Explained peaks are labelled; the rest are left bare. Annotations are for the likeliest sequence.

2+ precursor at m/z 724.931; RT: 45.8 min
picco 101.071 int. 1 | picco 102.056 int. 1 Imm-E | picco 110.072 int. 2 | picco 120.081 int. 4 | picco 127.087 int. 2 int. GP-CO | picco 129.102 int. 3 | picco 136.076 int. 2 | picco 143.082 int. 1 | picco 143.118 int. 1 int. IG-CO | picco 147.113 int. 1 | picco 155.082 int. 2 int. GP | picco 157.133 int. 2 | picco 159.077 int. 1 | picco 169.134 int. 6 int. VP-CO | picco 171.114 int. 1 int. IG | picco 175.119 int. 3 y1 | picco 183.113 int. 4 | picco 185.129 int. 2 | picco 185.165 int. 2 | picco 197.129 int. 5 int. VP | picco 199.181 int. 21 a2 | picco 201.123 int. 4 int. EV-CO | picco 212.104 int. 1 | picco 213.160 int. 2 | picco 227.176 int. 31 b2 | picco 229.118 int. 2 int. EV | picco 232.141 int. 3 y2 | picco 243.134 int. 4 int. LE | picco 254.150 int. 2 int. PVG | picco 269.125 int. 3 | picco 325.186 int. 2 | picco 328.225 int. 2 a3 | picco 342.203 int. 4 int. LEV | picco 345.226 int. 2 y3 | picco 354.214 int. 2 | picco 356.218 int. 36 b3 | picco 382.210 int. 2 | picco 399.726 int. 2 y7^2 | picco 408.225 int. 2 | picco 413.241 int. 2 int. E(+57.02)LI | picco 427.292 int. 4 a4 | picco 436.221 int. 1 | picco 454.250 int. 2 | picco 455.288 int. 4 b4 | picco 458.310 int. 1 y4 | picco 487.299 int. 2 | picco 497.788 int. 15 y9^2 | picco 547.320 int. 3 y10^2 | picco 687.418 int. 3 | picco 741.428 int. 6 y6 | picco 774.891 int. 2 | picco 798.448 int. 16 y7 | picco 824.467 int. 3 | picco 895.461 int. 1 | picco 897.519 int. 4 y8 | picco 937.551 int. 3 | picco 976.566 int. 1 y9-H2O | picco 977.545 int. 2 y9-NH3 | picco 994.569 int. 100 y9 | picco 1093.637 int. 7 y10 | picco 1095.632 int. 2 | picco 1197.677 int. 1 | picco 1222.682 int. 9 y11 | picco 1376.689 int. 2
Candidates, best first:
1. ILEVPVGPE(+57.02)LIGR, probability 75%
Precursor neutral mass: 1447.847 Da

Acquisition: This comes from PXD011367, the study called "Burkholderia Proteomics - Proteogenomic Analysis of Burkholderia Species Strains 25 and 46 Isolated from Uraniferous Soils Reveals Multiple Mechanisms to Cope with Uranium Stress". This one is from Burkholderia sp. H5.7(2011). Conditions of this sample: strain: SRS-46; genome: SAMN08567954; material: cells; treatment: untreated (no uranium); dose: 0 µM uranium; time: 1 day; medium: 4 M medium with 0.04% yeast extract. Enzyme used for proteolysis: trypsin. Measured on Q Exactive.